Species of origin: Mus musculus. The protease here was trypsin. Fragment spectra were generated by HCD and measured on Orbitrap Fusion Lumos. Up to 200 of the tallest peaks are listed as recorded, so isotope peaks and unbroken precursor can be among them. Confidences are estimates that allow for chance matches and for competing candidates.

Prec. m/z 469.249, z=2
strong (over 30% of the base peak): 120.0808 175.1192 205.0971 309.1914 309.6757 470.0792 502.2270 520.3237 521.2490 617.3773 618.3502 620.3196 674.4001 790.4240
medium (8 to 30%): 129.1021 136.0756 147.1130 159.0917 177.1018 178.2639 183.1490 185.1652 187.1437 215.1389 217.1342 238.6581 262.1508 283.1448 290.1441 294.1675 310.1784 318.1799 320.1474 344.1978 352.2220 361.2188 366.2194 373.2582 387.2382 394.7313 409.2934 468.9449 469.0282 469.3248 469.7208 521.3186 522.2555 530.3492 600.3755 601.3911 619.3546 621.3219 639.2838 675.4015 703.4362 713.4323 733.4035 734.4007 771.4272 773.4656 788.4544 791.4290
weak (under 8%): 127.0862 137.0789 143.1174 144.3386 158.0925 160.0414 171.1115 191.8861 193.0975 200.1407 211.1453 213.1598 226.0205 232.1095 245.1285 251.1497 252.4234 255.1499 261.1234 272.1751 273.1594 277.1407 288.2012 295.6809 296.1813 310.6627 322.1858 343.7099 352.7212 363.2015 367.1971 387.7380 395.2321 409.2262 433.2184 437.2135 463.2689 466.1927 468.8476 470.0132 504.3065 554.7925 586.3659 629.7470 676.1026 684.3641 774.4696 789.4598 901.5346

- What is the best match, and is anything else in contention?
  1) FGLVC[+57.0215]VSR (99%)

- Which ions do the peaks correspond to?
  175.1192 y1 | 262.1508 y2 | 361.2188 y3 | 521.2490 y4 | 620.3196 y5 | 310.6627 y5 2+ | 733.4035 y6 | 790.4240 y7 | 205.0971 b2 | 318.1799 b3 | 158.0925 y1-NH3 | 177.1018 a2 | 120.0808 imm(F) | 522.2555 y4 isotope | 621.3219 y5 isotope | 734.4007 y6 isotope | 791.4290 y7 isotope
Further peaks fit a co-eluting peptide: HRPLNLGPFVVR (3+), giving 294.1675 b2 | 373.2582 y3 | 504.3065 b4 | 520.3237 y4 | 617.3773 y5 | 618.3502 b5 | 674.4001 y6 | 788.4544 b7